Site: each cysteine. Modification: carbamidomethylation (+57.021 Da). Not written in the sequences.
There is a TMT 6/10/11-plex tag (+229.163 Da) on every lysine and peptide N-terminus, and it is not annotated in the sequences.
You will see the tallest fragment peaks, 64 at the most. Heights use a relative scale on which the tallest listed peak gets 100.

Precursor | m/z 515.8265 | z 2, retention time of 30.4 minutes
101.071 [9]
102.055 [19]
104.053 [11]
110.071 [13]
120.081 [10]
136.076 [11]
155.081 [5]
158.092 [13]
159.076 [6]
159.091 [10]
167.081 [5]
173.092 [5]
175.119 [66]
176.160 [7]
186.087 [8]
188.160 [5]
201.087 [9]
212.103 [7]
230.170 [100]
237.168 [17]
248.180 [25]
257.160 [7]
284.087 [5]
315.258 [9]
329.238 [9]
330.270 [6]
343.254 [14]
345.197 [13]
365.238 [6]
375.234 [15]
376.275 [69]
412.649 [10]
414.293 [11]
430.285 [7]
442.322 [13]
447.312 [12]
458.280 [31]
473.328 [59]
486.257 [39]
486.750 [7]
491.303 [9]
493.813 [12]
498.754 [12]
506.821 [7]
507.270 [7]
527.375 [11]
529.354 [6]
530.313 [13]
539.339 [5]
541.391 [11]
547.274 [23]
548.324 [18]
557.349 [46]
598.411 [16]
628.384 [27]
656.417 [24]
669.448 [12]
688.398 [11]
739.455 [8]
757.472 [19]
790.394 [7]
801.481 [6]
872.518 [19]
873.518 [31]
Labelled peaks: 102.06: E immonium, 158.09: y1-NH3, 175.12: y1, 230.17: intact tag, 257.16: y2-NH3, 315.26: a1, 343.25: b1, 375.23: y3, 414.29: b2, 506.82: precursor-H2O^2, 527.38: b3, 656.42: b4, 688.40: y6, 739.46: b5-H2O, 757.47: b5
Best match: LALETVR
Estimated confidence: secure
Modifications: only the fixed ones
Formula: C43[13C]4H84N11[15N]O13
Calculated monoisotopic mass: 1029.6385 Da
Precursor error: -0.1 ppm
Explained intensity: 31%
Backbone bonds with an ion: 6 of 6
Neutral mass: 1029.638 Da
Residues the ladder does not order: none

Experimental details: The sample was sourced from Oceanidesulfovibrio marinus. Experimental condition: run type: fraction series; strain: CS1; material: cells. Cleavage enzyme: trypsin. Acquisition details: instrument Q Exactive Plus, fragmentation HCD.